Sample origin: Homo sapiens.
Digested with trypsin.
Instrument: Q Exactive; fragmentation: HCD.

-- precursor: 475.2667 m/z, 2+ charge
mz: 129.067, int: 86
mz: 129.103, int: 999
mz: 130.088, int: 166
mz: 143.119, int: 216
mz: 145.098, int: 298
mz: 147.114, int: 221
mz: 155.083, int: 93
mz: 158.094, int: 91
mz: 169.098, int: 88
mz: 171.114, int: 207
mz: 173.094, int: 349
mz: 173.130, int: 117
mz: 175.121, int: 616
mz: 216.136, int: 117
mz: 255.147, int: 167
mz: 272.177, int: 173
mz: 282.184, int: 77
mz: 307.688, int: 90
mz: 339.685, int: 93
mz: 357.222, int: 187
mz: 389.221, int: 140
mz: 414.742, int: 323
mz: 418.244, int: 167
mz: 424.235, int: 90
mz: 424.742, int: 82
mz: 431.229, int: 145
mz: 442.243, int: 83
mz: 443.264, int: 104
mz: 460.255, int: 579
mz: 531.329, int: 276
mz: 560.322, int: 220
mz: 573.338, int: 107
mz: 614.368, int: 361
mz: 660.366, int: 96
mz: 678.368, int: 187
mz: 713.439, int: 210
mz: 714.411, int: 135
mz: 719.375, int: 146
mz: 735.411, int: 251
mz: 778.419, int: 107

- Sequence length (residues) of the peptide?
  A total of 8 residues.

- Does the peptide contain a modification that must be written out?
  Yes, this peptide has oxidation on M4.

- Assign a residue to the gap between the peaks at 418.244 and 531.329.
  With a residue mass of 113.084, leucine or isoleucine (L/I) matches the gap of 113.085.

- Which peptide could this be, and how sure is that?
  TAVM[Oxidation]IKDR (99%)

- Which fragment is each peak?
  * 175.121 = y1
* 418.244 = y3
* 531.329 = y4
* 678.368 = y5
* 339.685 = y5 2+
* 389.221 = y6 2+
* 424.742 = y7 2+
* 173.094 = b2
* 158.094 = y1-NH3
* 614.368 = y5-CH4SO
* 307.688 = y5-CH4SO 2+
* 713.439 = y6-CH4SO
* 357.222 = y6-CH4SO 2+
* 155.083 = b2-H2O
* 145.098 = a2
* 443.264 = parent-CH4SO 2+

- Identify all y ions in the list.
  y1, y3, y4, y5, y6 and y7.

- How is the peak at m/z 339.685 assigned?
  The peak at m/z 339.685 is the ion y5 2+, which here means the last 5 residues (MIKDR), charge 2+.